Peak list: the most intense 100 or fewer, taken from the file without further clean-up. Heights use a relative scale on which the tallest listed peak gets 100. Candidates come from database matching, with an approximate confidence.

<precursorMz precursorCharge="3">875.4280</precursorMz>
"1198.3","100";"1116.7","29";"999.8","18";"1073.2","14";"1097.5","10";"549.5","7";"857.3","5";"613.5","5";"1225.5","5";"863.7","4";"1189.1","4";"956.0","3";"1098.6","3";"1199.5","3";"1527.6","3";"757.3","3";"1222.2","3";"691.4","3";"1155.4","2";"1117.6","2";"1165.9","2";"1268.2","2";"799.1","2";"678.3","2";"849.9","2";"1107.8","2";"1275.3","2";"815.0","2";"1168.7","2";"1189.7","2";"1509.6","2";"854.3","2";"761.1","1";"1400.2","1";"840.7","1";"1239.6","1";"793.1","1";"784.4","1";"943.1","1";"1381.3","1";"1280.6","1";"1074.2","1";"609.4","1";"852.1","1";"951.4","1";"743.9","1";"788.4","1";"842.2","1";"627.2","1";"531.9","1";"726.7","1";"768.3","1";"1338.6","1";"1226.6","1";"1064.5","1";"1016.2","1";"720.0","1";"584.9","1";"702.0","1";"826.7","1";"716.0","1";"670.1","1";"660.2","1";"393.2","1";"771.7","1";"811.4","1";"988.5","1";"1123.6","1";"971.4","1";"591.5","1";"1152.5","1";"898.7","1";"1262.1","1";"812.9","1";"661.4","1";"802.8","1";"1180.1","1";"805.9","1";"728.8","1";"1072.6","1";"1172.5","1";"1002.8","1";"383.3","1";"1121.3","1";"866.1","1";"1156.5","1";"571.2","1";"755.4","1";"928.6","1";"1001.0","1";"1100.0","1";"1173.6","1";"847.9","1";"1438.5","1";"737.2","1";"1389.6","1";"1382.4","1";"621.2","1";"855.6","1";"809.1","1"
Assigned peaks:
757.3,y6
1097.5,y9
549.5,y9^2
1225.5,y11
613.5,y11^2
956.0,y17^2
999.8,y18^2
1073.2,y19^2
1116.7,y20^2
1198.3,y21^2
1527.6,b14
1189.1,y21-18^2
1155.4,b10-18
691.4,b12-18^2
1098.6,y9 isotope
1156.5,b10-18 isotope
1226.6,y11 isotope
Best hit: TQYSFSDDQTLLGAPQDFNIHVK 0.99
Modifications: none | Intensity explained: 67% | Backbone bonds with an ion: 8 of 22 | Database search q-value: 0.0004 | Measured neutral mass: 2623.262 Da | Residues the ladder does not order: T1-Q2, D7-L12, G13-A14, P15-D17, F18-K23

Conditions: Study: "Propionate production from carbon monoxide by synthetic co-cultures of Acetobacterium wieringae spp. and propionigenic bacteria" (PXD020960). The study's record names Acetobacterium wieringae and Anaerotignum neopropionicum DSM 3847. Sample details: strain: Acetobacterium wieringae strain JM + Anaerotignum neopropionicum DSM 3847; material: cell pellet; treatment: carbon monoxide with 20 mM acetate; medium: basal medium with 1 mM formate, 0.1 g/L yeast extract, 20 mM acetate, CO/N2/CO2 (50:30:20) headspace; time: day 4; extract: SDS lysate, in-gel trypsin digest; fraction: gel slice 2. Proteins were proteolysed with trypsin. The spectra come from LTQ Orbitrap, and fragmentation was by CID. MS2 resolution: low (0.5 m/z tolerance).